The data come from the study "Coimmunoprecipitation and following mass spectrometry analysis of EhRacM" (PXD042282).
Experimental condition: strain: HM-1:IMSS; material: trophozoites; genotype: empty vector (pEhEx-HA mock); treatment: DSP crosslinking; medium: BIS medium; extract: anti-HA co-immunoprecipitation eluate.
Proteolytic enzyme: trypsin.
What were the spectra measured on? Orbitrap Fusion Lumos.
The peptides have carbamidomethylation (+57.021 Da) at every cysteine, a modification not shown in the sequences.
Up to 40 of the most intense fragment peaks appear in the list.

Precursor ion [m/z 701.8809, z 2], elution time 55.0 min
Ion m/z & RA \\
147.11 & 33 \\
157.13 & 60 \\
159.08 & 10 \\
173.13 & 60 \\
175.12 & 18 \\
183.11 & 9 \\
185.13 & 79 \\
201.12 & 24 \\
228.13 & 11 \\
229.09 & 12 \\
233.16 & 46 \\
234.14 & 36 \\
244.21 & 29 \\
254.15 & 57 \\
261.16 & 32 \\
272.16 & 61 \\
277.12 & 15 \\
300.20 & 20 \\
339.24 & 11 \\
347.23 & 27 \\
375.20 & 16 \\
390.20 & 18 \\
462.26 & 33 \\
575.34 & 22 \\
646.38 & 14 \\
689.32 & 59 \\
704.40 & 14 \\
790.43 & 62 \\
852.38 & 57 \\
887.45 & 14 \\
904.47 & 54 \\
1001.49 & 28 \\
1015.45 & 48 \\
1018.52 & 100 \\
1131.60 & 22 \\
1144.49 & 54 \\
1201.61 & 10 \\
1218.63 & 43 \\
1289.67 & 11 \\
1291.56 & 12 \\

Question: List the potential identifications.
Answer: LASLNNSGALDLSK (confident)

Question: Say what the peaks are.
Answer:
147.11: y1
157.13: a2
159.08: internal-AS
173.13: internal-SL-CO
183.11: internal-SL-H2O
185.13: b2
201.12: internal-SL
228.13: internal-LN
229.09: internal-NN
234.14: y2
254.15: b3-H2O
272.16: b3
347.23: y3
462.26: y4
575.34: y5
646.38: y6
790.43: y8
887.45: y9-NH3
904.47: y9
1001.49: y10-NH3
1018.52: y10
1131.60: y11
1201.61: y12-NH3
1218.63: y12
1289.67: y13
Probable co-eluting peptide: IFEYYGAADAER (2+, m/z 702.82): y1 175.12, b2 261.16, y3 375.20, b3 390.20, y7 689.32, y8 852.38, y9 1015.45, y10 1144.49, y11 1291.56